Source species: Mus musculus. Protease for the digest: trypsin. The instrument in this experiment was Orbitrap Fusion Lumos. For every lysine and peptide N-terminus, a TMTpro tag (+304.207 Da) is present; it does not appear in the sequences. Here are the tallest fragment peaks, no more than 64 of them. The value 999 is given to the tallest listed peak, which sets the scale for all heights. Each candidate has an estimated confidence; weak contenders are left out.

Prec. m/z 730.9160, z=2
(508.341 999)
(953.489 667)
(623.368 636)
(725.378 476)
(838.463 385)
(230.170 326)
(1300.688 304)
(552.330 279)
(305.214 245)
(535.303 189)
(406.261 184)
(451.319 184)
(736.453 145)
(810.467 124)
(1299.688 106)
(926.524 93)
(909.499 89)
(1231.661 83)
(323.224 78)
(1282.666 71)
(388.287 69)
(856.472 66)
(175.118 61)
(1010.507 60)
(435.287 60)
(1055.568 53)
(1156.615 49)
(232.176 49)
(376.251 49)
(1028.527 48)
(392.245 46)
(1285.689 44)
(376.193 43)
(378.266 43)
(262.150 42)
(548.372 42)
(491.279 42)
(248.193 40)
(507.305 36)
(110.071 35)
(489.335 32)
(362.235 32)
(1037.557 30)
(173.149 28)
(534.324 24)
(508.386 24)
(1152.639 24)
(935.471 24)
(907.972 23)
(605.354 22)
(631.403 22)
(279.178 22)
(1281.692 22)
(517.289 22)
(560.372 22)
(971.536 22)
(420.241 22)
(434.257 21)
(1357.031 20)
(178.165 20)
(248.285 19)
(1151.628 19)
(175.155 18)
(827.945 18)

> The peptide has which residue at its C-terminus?
Lysine, K.

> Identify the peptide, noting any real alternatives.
{"TEW[Trp->Kynurenin]LDGK": "good, 90%"}

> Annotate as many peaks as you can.
508.341 is y2, 953.489 is b5, 623.368 is y3, 725.378 is b3, 838.463 is b4, 305.214 is cleaved tag, 535.303 is b2, 406.261 is b1, 451.319 is y1, 736.453 is y4, 810.467 is a4, 926.524 is y5, 909.499 is y5-NH3, 1010.507 is b6, 1055.568 is y6, 378.266 is a1, 507.305 is a2, 1037.557 is y6-H2O, 935.471 is b5-H2O, 605.354 is y3-H2O, 517.289 is b2-H2O

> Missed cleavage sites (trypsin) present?
No missed sites.

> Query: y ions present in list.
y1, y2, y3, y4, y5 and y6.

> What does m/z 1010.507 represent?
The peak at m/z 1010.507 is b6: the first 6 residues (TEWLDG), charge 1+.